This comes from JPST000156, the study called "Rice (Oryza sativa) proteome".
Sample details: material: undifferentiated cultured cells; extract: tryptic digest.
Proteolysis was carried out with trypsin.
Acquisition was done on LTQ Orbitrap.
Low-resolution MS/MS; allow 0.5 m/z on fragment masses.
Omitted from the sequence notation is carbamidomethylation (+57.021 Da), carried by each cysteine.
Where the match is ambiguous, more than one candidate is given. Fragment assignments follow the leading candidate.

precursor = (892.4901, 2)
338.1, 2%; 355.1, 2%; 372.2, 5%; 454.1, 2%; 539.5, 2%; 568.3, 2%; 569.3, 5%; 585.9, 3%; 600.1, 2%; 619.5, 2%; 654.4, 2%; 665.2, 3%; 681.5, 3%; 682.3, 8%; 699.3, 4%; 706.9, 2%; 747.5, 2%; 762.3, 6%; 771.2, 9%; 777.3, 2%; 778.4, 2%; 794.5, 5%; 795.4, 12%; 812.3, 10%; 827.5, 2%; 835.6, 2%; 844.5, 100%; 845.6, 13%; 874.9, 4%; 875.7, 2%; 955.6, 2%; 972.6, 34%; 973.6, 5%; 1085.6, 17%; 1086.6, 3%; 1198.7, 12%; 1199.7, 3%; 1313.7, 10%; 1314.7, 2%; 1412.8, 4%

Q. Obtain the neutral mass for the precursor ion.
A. (m/z − 1.00728) × 2 = 1782.966 Da.

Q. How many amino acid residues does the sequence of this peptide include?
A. 16 residues long.

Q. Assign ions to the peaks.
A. y8 844.5, y9 +K 972.6, y10 +L 1085.6, y11 +L 1198.7, y12 +D 1313.7, y13 +V 1412.8, y13^2 706.9, y14^2 +Q 771.2, b3 +NEQ 372.2, b6 +VDL 699.3, b7 +L 812.3, y8-NH3 827.5, b3-NH3 355.1, b4-NH3 454.1, b5-H2O 568.3, b5-NH3 569.3, b6-NH3 682.3, b7-NH3 795.4, y8 isotope 845.6, y9 isotope 973.6, y10 isotope 1086.6, y11 isotope 1199.7, y12 isotope 1314.7

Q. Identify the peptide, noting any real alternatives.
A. NEQVDLLKPGATVIMR, 99%